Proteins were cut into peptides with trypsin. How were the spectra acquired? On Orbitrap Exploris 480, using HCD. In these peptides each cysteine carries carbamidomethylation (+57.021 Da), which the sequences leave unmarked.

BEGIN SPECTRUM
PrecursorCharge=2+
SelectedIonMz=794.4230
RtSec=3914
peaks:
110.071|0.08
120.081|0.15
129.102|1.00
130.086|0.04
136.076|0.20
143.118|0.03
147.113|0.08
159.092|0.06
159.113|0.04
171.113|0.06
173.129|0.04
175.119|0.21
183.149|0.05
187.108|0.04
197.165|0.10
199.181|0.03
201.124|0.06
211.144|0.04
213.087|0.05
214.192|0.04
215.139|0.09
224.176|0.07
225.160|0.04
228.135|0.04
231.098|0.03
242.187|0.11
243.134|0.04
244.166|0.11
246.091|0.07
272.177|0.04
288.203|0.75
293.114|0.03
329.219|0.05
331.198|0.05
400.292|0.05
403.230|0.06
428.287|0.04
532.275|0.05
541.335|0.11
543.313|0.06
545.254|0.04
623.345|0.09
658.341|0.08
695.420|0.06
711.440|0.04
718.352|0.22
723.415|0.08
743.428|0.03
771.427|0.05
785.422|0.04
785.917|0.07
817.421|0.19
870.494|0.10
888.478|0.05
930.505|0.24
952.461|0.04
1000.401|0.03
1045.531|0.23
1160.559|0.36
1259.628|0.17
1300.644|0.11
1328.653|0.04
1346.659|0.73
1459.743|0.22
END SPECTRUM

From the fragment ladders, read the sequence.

With m/z 794.4230 and charge 2+, the precursor has a neutral mass of 1586.831 Da.

The y ions, taken from the C-terminus, build up from water plus a proton (19.018):
y1 175.119: +156.101 = R
y2 288.203: +113.084 = L/I
y3 403.230: +115.027 = D
y4 532.275: +129.045 = E
y5 718.352: +186.077 = W
y6 817.421: +99.069 = V
y7 930.505: +113.084 = L/I
y8 1045.531: +115.026 = D
y9 1160.559: +115.028 = D
y10 1259.628: +99.069 = V
y11 1346.659: +87.031 = S
y12 1459.743: +113.084 = L/I
Whole peptide (MH+) minus the last y ion: 128.10 = K

b series read N-terminus first; origin at a proton (1.007):
b2 242.187: +241.180 = a gap that could be K + L/I
b3 329.219: +87.032 = S
b4 428.287: +99.068 = V
b5 543.313: +115.026 = D
b6 658.341: +115.028 = D
b7 771.427: +113.086 = L/I
b8 870.494: +99.067 = V
b ion 1300.644: +430.150 = an open gap
Beyond the last b ion, up to the whole peptide (MH+, less water): 269.18 = a gap that could be L/I + R

matched_peptide = KLSVDDLVWEDIR; calculated_mass = 1586.830 Da. The masses do not tell L from I, so that choice is not read from the ladders.

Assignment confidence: 99%
Interpreted peaks: 175.119 (y1); 288.203 (y2); 403.230 (y3); 532.275 (y4); 718.352 (y5); 817.421 (y6); 930.505 (y7); 1045.531 (y8); 1160.559 (y9); 1259.628 (y10); 1346.659 (y11); 1459.743 (y12); 242.187 (b2); 329.219 (b3); 428.287 (b4); 543.313 (b5); 658.341 (b6); 771.427 (b7); 870.494 (b8); 1300.644 (b11); 1328.653 (y11-H2O); 224.176 (b2-H2O); 225.160 (b2-NH3); 214.192 (a2); 400.292 (a4); 743.428 (a7); 785.422 (p-H2O++); 785.917 (p-NH3++); 159.113 (SV-CO internal); 173.129 (LS-CO internal); 187.108 (SV internal); 201.124 (LS internal); 159.092 (imm. W)